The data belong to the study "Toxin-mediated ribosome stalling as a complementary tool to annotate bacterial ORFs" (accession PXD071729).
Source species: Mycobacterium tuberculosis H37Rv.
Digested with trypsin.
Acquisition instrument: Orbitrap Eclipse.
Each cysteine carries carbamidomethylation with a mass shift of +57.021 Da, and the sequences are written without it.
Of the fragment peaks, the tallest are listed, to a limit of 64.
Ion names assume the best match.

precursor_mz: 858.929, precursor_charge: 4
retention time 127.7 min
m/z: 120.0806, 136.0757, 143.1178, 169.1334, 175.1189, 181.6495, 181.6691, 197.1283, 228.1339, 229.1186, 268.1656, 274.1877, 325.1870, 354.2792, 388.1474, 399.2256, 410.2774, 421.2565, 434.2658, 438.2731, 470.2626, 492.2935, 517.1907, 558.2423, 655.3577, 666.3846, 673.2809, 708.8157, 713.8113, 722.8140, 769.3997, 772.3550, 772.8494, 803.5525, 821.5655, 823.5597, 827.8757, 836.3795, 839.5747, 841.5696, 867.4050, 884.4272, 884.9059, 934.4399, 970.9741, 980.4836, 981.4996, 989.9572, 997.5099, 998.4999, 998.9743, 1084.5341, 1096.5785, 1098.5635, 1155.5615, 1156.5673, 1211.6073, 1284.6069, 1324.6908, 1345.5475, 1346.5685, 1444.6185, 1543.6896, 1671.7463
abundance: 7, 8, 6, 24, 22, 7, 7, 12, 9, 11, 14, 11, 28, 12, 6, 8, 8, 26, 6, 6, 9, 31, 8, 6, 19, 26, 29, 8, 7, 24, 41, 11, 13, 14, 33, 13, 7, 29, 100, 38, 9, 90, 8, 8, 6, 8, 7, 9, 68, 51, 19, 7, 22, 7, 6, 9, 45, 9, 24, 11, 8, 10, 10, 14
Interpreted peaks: 175.12 [y1+], 274.19 [y2+], 421.26 [y3+], 492.29 [y4+], 655.36 [y5+], 769.40 [y6+], 884.43 [y7+], 997.51 [y8+], 1096.58 [y9+], 1211.61 [y10+], 1324.69 [y11+], 388.15 [b5+], 517.19 [b6+], 1345.55 [b13+], 673.28 [b13++], 1444.62 [b14+], 722.81 [b14++], 1543.69 [b15+], 772.36 [b15++], 1671.75 [b16+], 836.38 [b16++], 884.91 [b17++], 934.44 [b18++], 867.41 [y7-NH3+], 980.48 [y8-NH3+], 713.81 [b14-H2O++], 989.96 [b20-NH3++], 169.13 [int PV-CO], 197.13 [int PV], 228.13 [int VQ], 229.12 [int LD], 268.17 [int PVA], 325.19 [int VQP], 399.23 [int GILD], 438.27 [int PVAGI], 120.08 [imm. F], 136.08 [imm. Y]
First choice: SGDGAEAELREDDVVQPVAGILDVLDNYAFVR (prob. 99%)
Monoisotopic mass: 3431.6845 Da
Share of listed intensity explained: 62%
Protein: Transcription termination factor Rho (rho, P9WHF3)
Precursor neutral mass: 3431.687 Da
Order taken from the database: S1-A5, A7-D13, A19-I21